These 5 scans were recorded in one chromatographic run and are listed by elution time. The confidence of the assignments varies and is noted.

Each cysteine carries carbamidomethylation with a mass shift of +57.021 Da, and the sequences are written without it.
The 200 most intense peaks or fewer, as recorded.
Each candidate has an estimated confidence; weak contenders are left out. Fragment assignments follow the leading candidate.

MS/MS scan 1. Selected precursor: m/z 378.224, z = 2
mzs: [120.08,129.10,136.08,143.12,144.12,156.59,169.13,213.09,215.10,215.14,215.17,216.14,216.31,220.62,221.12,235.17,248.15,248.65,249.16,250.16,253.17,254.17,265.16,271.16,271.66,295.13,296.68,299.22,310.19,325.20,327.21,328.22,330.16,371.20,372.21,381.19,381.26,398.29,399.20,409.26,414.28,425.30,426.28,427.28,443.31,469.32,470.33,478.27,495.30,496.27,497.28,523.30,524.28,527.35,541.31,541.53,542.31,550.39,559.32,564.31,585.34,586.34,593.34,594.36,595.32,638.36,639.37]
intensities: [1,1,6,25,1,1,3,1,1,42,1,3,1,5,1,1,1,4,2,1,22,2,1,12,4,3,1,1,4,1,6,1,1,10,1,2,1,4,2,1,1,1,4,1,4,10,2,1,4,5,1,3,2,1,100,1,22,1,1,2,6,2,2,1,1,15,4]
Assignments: none
Best hit: no confident match

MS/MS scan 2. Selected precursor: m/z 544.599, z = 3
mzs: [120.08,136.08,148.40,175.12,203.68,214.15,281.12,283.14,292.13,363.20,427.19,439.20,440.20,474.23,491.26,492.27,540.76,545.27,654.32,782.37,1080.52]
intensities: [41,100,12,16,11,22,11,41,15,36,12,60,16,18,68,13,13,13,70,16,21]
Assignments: 175.12 -> y1 +R | 363.20 -> y3 +ST | 491.26 -> y4 +Q | 654.32 -> y5 +Y | 782.37 -> y6 +Q | 1080.52 -> y9 +PSN | 540.76 -> y9++ | 439.20 -> b3 +FYQ | 474.23 -> y4-NH3 | 283.14 -> a2 | 292.13 -> internal-YQ | 120.08 -> immonium F | 136.08 -> immonium Y | 440.20 -> b3 M+1 | 492.27 -> y4 M+1
Best hit: FYQLPSNQYQSTR (99%)
Elemental formula: C73H106N20O23; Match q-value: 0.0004

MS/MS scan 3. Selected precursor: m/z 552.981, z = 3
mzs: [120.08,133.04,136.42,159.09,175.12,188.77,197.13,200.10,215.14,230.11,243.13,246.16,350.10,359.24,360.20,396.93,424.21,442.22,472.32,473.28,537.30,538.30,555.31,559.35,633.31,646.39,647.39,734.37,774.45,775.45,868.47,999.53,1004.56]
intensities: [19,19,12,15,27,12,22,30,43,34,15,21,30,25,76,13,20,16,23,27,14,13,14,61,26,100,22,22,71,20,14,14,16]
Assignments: 175.12 -> y1 +R | 246.16 -> y2 +A | 359.24 -> y3 +I | 472.32 -> y4 +L | 559.35 -> y5 +S | 646.39 -> y6 +S | 774.45 -> y7 +Q | 243.13 -> b2 +EL | 442.22 -> b4 +AQ | 555.31 -> b5 +L | 424.21 -> b4-H2O | 537.30 -> b5-H2O | 215.14 -> a2 | 200.10 -> internal-AQ | 230.11 -> internal-TQ | 647.39 -> y6 M+1 | 775.45 -> y7 M+1
Best hit: ELAQLVTQQSSLIAR (99%)
Elemental formula: C71H125N21O24; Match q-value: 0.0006

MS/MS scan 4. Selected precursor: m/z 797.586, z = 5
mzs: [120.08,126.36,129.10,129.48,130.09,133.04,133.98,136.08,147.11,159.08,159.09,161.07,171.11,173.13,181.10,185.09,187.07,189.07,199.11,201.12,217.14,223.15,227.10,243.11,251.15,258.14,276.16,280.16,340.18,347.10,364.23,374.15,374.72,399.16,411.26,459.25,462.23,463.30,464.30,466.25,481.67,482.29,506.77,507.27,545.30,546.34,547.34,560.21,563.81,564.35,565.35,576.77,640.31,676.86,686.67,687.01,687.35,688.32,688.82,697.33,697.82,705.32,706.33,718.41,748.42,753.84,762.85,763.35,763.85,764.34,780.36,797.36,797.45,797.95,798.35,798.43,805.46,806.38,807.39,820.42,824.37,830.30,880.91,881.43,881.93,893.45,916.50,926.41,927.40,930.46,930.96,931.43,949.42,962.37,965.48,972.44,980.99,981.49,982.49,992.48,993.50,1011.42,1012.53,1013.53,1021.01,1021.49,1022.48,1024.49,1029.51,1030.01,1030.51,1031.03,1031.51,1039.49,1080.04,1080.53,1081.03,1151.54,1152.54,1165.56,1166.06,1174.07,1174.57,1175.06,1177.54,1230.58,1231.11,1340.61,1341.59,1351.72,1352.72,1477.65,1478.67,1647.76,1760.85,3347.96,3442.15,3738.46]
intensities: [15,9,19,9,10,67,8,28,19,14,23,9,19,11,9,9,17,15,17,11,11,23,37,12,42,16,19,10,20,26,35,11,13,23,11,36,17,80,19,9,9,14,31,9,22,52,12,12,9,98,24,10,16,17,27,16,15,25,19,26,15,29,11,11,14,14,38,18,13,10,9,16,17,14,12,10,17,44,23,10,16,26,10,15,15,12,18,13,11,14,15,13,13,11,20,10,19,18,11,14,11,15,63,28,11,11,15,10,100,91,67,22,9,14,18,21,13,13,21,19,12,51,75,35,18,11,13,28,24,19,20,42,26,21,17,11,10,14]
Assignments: 147.11 -> y1 +K | 276.16 -> y2 +E | 462.23 -> y3 +W | 949.42 -> y7 | 1177.54 -> y9 +LD | 1340.61 -> y10 +Y | 1477.65 -> y11 +H | 1647.76 -> y13 +AV | 824.37 -> y13++ | 1760.85 -> y14 +I | 880.91 -> y14++ | 930.46 -> y15++ +V | 980.99 -> y16++ +T | 1029.51 -> y17++ +P | 686.67 -> y17+++ | 1080.04 -> y18++ +T | 1174.07 -> y20++ +GM | 251.15 -> b2 +HL | 364.23 -> b3 +I | 463.30 -> b4 +V | 564.35 -> b5 +T | 748.42 -> b7 +PS | 374.72 -> b7++ | 805.46 -> b8 +G | 965.48 -> b9 +C | 1151.54 -> b11 +GE | 640.31 -> b12++ +Q | 697.33 -> b13++ +N | 762.85 -> b14++ +M | 129.10 -> y1-H2O | 130.09 -> y1-NH3 | 258.14 -> y2-H2O | 780.36 -> y12-NH3++ | 1021.01 -> y17-NH3++ | 1165.56 -> y20-NH3++ | 546.34 -> b5-H2O | 688.32 -> b13-H2O++ | 753.84 -> b14-H2O++ | 223.15 -> a2 | 159.08 -> internal-GE-CO | 161.07 -> internal-GM-CO | 171.11 -> internal-IG | 173.13 -> internal-VT-CO | 181.10 -> internal-TP-H2O | 185.09 -> internal-PS | 187.07 -> internal-GE | 189.07 -> internal-GM | 199.11 -> internal-TP | 201.12 -> internal-VT | 243.11 -> internal-QN | 347.10 -> internal-CGE | 374.15 -> internal-QNM | 482.29 -> internal-PTVIA | 133.04 -> immonium C(cam) | 136.08 -> immonium Y | 159.09 -> immonium W | 565.35 -> b5 M+1 | 687.01 -> y17+++ M+1 | 688.82 -> b13-H2O++ M+1 | 697.82 -> b13++ M+1 | 763.35 -> b14++ M+1 | 930.96 -> y15++ M+1 | 981.49 -> y16++ M+1 | 1030.01 -> y17++ M+1 | 1030.51 -> y17++ M+2 | 1166.06 -> y20-NH3++ M+1 | 1174.57 -> y20++ M+1 | 1175.06 -> y20++ M+2 | 1478.67 -> y11 M+1
Best hit: HLIVTPSGCGEQNMIGMTPTVIAVHYLDETEQWEK (99%)
Elemental formula: C174H271N45O56S3; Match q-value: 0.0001

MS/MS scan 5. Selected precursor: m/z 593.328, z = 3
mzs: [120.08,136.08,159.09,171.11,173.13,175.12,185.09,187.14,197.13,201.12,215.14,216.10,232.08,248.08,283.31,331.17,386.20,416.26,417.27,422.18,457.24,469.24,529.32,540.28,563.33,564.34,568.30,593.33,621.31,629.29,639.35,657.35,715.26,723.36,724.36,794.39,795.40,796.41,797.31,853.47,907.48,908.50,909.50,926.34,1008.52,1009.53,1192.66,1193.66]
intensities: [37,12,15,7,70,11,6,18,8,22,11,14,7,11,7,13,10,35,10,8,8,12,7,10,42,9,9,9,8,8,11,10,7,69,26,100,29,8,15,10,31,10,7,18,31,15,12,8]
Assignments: 175.12 -> y1 +R | 416.26 -> y4 +GLA | 563.33 -> y5 +F | 723.36 -> y6 +C | 794.39 -> y7 +A | 907.48 -> y8 +L | 1008.52 -> y9 +T | 1192.66 -> y11 +AI | 201.12 -> b2 +TV | 657.35 -> b7 | 469.24 -> b5-H2O | 568.30 -> b6-H2O | 639.35 -> b7-H2O | 853.47 -> b9-H2O | 173.13 -> a2 | 171.11 -> internal-AV | 187.14 -> internal-IT-CO | 197.13 -> internal-IT-H2O | 215.14 -> internal-IT | 216.10 -> internal-NT | 386.20 -> internal-VNTA | 120.08 -> immonium F | 417.27 -> y4 M+1 | 564.34 -> y5 M+1 | 724.36 -> y6 M+1 | 795.40 -> y7 M+1 | 796.41 -> y7 M+2 | 1009.53 -> y9 M+1 | 1193.66 -> y11 M+1
Best hit: TVNTAVAITLACFGLAR (99%)
Elemental formula: C78H132N22O23S; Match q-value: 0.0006

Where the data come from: The sample was sourced from Homo sapiens. The digestion used trypsin. Fragment spectra were generated by HCD and measured on LTQ Orbitrap Elite.